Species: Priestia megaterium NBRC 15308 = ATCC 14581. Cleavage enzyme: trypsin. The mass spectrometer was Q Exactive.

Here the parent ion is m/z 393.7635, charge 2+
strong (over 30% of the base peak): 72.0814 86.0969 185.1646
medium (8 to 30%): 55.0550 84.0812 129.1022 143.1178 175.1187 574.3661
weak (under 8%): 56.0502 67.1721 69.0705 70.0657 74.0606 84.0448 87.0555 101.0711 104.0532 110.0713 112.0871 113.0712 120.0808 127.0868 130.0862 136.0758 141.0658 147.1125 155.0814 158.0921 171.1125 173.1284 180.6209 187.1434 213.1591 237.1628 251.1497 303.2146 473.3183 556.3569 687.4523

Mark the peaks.
72.08,immonium V
86.10,immonium L/I
185.16,a2
574.37,y5
175.12,y1
143.12,GL-CO internal
84.08,immonium K-NH3
213.16,b2
473.32,y4
158.09,y1-NH3
74.06,immonium T
237.16,y4 2+
171.11,GL internal
556.36,y5-H2O
687.45,y6
303.21,y2
112.09,immonium R-NH3

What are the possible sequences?
VITGLKR (98%)

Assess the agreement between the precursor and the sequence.
Taking 393.7634 as the calculated m/z, the error equals +0.2 ppm.

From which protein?
Small ribosomal subunit protein uS8 (rpsH, A0A0B6ACC3), residues 73 to 79.

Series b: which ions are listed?
b2.

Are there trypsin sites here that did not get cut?
1 skipped, after K6.